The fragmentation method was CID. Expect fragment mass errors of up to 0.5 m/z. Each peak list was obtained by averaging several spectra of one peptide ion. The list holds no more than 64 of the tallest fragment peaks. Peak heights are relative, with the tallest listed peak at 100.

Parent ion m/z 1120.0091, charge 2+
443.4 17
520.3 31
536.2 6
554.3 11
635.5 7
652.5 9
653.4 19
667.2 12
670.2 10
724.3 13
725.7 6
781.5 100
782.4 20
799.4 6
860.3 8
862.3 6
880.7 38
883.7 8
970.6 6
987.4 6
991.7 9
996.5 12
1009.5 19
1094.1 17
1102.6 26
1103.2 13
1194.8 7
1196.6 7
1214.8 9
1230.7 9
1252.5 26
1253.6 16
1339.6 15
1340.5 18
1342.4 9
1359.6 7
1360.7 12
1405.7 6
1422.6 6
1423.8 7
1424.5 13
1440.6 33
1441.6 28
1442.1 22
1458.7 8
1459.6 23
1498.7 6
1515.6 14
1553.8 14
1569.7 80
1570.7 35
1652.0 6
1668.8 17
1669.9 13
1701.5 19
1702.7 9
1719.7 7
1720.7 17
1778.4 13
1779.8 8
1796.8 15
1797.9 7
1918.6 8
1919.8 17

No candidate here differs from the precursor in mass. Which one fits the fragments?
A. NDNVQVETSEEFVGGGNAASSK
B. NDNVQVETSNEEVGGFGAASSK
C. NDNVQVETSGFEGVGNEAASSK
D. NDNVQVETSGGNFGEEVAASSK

B, namely NDNVQVETSNEEVGGFGAASSK.

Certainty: 99%
Ions assigned: 520.3 y6, 667.2 y7 +F, 724.3 y8 +G, 781.5 y9 +G, 880.7 y10 +V, 1009.5 y11 +E, 1252.5 y13 +NE, 1339.6 y14 +S, 1440.6 y15 +T, 1569.7 y16 +E, 1668.8 y17 +V, 1796.8 y18 +Q, 799.4 b7, 987.4 b9 +TS, 1359.6 b12 +NEE, 1458.7 b13 +V, 1515.6 b14 +G, 1719.7 b16 +GF, 862.3 y10-H2O, 1422.6 y15-H2O, 1779.8 y18-NH3, 996.5 y20-H2O^2, 554.3 b5-NH3, 653.4 b6-NH3, 970.6 b9-NH3, 1498.7 b14-NH3, 670.2 b6 or y14^2, 1253.6 y13 M+1, 1570.7 y16 M+1, 1669.9 y17 M+1, 1797.9 y18 M+1